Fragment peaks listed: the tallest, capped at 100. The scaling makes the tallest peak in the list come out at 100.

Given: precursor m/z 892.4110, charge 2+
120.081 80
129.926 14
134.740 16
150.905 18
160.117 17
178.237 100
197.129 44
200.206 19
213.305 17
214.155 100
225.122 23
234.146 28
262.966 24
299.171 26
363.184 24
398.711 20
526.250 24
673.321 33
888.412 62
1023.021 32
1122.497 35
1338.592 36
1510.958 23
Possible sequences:
- QIGFSEYATNFYESK (confidence 99%)
Modifications: none; Elemental formula: C82H114N18O27; Precursor error: -1.5 ppm; Matched intensity: 58%; Bonds covered: 8 of 14; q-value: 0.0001; Protein's organism: Trichoplusia ni; Order not fixed by the main ion series: Q1-G3, S5-E6, Y7-A8, T9-N10, S14-K15
Explained peaks:
234.146: y2
363.184: y3
526.250: y4
673.321: y5
888.412: y7
1122.497: y9
1338.592: y11
299.171: b3
225.122: b2-NH3
214.155: a2
120.081: imm(F)

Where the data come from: Organisms in this study: Spodoptera frugiperda and Trichoplusia ni. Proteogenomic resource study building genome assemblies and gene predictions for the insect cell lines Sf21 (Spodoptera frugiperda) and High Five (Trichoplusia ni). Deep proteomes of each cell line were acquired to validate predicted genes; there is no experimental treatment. Recorded for this sample: strain: High Five; material: cells; extract: tryptic peptides, high pH reversed-phase prefractionated; method: MaxQuant Andromeda peak list, HCD FTMS. Proteins were digested with trypsin. Note that fragments of known charge are reported as if singly charged.